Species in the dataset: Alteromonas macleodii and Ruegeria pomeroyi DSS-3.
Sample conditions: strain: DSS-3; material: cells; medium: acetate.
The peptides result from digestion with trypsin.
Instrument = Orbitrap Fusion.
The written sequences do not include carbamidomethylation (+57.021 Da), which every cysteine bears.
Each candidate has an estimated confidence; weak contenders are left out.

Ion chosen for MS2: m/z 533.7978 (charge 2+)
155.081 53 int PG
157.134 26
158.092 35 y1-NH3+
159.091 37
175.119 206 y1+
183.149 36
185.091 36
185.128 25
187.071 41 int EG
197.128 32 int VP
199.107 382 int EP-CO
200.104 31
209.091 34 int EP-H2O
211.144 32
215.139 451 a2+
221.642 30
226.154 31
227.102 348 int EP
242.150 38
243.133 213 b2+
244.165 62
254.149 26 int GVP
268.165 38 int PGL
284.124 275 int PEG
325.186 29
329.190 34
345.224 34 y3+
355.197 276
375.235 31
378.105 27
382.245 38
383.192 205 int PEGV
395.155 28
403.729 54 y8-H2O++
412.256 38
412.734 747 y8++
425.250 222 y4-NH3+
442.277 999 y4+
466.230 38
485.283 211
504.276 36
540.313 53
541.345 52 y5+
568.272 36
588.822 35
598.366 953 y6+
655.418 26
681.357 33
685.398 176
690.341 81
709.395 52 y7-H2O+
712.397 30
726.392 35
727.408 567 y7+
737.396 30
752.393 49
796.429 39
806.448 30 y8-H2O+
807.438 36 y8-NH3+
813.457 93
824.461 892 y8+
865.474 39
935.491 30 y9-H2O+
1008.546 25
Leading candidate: IEPEGVPGLR, probability 99%
Modified residues: none; Monoisotopic mass: 1065.5819 Da; Mass error: -0.8 ppm; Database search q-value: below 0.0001
Likely also present: TTLALYTER/2 at m/z 534.29, with 568.272 y4+ | 681.357 y5+ | 752.393 y6+ | 865.474 y7+